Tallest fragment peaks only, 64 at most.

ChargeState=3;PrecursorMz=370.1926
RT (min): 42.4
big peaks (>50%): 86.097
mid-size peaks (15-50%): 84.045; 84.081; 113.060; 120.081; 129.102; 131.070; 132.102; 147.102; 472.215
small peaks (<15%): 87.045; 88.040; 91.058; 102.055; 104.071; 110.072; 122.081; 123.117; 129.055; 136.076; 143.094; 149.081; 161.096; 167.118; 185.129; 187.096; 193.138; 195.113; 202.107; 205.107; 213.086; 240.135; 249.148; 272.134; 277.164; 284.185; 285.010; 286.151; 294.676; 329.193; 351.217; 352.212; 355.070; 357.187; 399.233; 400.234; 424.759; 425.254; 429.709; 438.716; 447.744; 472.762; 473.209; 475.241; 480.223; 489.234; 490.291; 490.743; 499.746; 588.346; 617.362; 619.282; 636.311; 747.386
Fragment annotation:
84.05 imm. E-H2O
84.08 imm. K-NH3
86.10 imm. L/I
88.04 imm. D
102.06 imm. E
120.08 imm. F
132.10 y1
286.15 b2
329.19 a3
357.19 b3
429.71 b7-H2O²⁺
438.72 b7²⁺
472.22 b4
489.23 b8²⁺
490.29 y4
619.28 b5
747.39 b6
Match: READFKETL
Confidence in the match: almost certain, 99%
Elemental formula: C48H77N13O17
Backbone bonds with an ion: 7 of 8
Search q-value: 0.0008
Protein: Kinesin-like protein KIF20B (KIF20B, Q96Q89)
Taxon: Homo sapiens
Residues whose order the peaks leave open: R1-E2

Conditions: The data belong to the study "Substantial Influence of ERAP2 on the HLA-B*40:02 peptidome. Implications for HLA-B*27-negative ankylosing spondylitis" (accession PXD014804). The sample was taken from Homo sapiens. Experimental condition: strain: HMy2.C1R transfected with HLA-B*40:02; material: B lymphoblastoid cells; extract: HLA class I-bound peptides (W6/32 immunoaffinity, acid elution). Was there a digestion step? No, the peptides were measured without protease treatment. Fragmentation was carried out by HCD, with Q Exactive as the instrument.